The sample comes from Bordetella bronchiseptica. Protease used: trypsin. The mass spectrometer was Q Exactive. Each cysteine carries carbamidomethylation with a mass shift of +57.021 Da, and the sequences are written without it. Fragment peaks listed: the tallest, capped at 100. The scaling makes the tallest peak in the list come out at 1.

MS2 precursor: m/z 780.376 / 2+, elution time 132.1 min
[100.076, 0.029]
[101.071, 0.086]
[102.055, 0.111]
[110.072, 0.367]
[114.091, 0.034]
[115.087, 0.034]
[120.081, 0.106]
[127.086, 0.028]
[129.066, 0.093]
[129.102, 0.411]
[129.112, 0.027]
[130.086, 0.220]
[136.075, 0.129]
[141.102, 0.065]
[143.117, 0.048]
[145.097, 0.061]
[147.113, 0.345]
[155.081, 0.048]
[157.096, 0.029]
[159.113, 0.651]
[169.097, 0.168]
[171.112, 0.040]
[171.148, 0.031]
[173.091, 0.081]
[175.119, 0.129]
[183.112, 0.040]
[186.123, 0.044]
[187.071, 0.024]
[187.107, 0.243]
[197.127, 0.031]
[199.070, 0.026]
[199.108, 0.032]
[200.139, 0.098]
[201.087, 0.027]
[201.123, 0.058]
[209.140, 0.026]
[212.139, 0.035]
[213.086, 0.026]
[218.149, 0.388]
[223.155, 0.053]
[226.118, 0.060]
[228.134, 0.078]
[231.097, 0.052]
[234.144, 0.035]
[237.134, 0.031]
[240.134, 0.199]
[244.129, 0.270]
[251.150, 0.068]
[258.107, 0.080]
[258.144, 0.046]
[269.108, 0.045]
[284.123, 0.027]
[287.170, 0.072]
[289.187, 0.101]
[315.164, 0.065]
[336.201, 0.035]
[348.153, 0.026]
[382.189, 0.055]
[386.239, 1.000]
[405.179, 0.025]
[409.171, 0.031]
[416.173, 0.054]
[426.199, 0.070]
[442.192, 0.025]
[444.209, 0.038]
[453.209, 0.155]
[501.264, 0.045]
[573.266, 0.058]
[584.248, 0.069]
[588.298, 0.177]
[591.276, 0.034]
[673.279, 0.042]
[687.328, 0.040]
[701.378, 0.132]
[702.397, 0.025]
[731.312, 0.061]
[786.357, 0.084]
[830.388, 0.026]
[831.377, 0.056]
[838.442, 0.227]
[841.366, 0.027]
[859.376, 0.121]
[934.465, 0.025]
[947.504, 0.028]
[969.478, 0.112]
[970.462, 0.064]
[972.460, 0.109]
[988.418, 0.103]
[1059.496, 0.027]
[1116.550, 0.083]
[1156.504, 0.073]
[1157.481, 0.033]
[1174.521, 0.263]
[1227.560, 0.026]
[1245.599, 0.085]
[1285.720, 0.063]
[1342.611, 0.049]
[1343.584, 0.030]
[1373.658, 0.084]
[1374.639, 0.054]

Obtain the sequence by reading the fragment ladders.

In neutral form, the 2+ precursor at m/z 780.376 has a mass of 1558.737 Da.

For the y series, read from the C-terminus and start from water plus a proton (19.018):
y1 147.113: +128.095 = K
y2 218.149: +71.036 = A
y3 289.187: +71.038 = A
y4 386.239: +97.052 = P
y5 501.264: +115.025 = D
y6 588.298: +87.034 = S
y7 701.378: +113.080 = L/I
y8 838.442: +137.064 = H
y9 969.478: +131.036 = M
y10 1116.550: +147.072 = F
y11 1245.599: +129.049 = E
y ion 1373.658: +128.059 = a gap consistent with Q, or A + G
Remainder from the last y ion to MH+: 186.09 = a gap consistent with W, or S + V

b series, N-terminal end first, starting from the mass of a proton (1.007):
b2 187.107: +186.100 = a gap consistent with S + V
b3 244.129: +57.022 = G
b4 315.164: +71.035 = A
b5 444.209: +129.045 = E
b6 591.276: +147.067 = F
b8 859.376: +268.100 = a gap consistent with H + M
b9 972.460: +113.084 = L/I
b10 1059.496: +87.036 = S
b11 1174.521: +115.025 = D
b13 1342.611: +168.090 = a gap consistent with A + P
Final b -> MH+ less water: 199.12 = a gap consistent with A + K

Sequence with mass gaps: (186.100 Da)GAEFMHLSDPAAK. Each L may be isoleucine.

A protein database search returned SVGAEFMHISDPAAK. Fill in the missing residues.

The gap of 186.100 is SV, calculated 186.100.
The peptide's calculated mass is 1558.745 Da.

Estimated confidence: 99%
Matched peaks:
101.071 int(GA-CO)
102.055 imm. E
110.072 imm. H
120.081 imm. F
129.066 int(GA)
129.102 y1-H2O
130.086 y1-NH3
147.113 y1
157.096 int(VG)
159.113 a2
169.097 b2-H2O
173.091 int(AE-CO)
187.107 b2
200.139 y2-H2O
201.087 int(AE)
201.123 y2-NH3
213.086 int(DP)
218.149 y2
223.155 int(HI-CO)
226.118 b3-H2O
228.134 int(VGA)
240.134 int(PAA)
244.129 b3
251.150 int(HI)
258.107 int(GAE)
269.108 int(MH)
284.123 int(DPA)
287.170 a4
289.187 y3
315.164 b4
348.153 int(AEF)
382.189 int(MHI)
386.239 y4
405.179 int(GAEF)
416.173 int(FMH)
426.199 b5-H2O
444.209 b5
453.209 int(HISD)
501.264 y5
573.266 b6-H2O
588.298 y6
591.276 b6
687.328 y13++
701.378 y7
831.377 a8
838.442 y8
841.366 b8-H2O
859.376 b8
969.478 y9
972.460 b9
1059.496 b10
1116.550 y10
1156.504 b11-H2O
1174.521 b11
1245.599 y11
1342.611 b13
1373.658 y13